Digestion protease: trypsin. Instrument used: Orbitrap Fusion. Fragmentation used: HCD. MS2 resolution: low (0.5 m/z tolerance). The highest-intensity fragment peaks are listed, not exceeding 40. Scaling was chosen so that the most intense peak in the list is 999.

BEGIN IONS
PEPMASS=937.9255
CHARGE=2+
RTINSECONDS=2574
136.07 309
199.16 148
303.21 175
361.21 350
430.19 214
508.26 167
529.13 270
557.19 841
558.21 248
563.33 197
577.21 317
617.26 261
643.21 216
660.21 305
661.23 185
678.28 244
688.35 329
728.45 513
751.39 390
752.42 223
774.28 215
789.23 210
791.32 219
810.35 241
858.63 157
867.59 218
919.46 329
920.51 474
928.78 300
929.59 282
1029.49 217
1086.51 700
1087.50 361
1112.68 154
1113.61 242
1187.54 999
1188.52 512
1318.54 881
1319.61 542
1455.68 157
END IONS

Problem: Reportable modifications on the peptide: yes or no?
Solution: Yes. Modification entry: acetylation on the N-terminus.

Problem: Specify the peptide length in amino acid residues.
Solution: A total of 17 residues.

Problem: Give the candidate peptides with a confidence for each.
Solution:
  (ac)-VDYHMTGGGGQLGQEQR (prob. 99%)

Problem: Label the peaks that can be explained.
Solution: y2 +QR at 303.21 | y5 +GQE at 617.26 | y10 at 1029.49 | y11 +G at 1086.51 | y12 +T at 1187.54 | y13 +M at 1318.54 | y14 +H at 1455.68 | y14++ at 728.45 | y15++ +Y at 810.35 | y16++ +D at 867.59 | b4 at 557.19 | b5 +M at 688.35 | b6 +T at 789.23 | a4 at 529.13 | a5 or y13++ at 660.21 | p-H2O++ at 928.78 | imm. Y at 136.07 | b4 M+1 at 558.21 | y11 M+1 at 1087.50 | y12 M+1 at 1188.52 | y13 M+1 at 1319.61

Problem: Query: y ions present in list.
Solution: y2, y5, y10, y11, y12, y13, y14, y15 and y16.

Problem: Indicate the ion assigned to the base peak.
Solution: What appears at m/z 1187.54 is y12, namely the last 12 residues (TGGGGQLGQEQR), charge 1+.

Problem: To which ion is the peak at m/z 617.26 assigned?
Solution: m/z 617.26 is labelled y5, which refers to the last 5 residues (GQEQR), charge 1+.

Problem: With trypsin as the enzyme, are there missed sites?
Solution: The peptide contains none.